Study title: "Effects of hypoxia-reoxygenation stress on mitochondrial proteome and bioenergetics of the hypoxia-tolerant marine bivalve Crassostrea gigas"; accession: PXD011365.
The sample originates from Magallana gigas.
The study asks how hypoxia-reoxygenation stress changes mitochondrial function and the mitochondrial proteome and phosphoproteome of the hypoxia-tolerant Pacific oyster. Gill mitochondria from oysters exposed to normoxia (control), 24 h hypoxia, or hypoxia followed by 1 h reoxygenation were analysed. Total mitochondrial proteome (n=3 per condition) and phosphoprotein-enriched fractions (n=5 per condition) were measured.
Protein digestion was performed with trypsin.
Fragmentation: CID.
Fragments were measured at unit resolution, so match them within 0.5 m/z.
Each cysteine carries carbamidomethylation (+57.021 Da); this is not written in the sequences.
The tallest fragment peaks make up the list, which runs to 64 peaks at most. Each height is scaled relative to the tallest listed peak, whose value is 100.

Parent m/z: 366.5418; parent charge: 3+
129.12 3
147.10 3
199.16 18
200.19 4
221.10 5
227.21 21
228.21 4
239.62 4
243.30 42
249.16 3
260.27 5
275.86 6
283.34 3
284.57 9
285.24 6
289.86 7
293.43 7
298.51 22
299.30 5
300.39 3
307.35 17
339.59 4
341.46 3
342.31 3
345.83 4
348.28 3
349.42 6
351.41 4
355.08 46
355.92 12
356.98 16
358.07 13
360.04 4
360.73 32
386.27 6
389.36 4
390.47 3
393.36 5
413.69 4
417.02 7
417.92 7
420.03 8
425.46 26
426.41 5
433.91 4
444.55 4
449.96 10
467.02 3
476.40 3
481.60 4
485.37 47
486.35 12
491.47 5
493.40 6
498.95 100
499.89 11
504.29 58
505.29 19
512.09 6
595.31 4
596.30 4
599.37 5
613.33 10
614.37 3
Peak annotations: 147.10 is y1 +K; 260.27 is y2 +I; 485.37 is y4 +PQ; 243.30 is y4^2; 599.37 is y5 +N; 356.98 is y6^2 +I; 425.46 is y7^2 +H; 498.95 is y8^2 +F; 249.16 is b2 +TF; 386.27 is b3 +H; 613.33 is b5 +IN; 307.35 is b5^2; 420.03 is b7^2 +PQ; 298.51 is b5-18^2 or b5-17^2; 360.73 is precursor-18^3; 486.35 is y4 isotope; 614.37 is b5 isotope
Best match: TFHINPQIK
Confidence: very strong
PTMs: none
Theoretical neutral mass: 1096.6029 Da
Mass error: +0.6 ppm
Matched intensity: 48%
Cleavages seen: 7 of 8
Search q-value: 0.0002
Observed mass: 1096.604 Da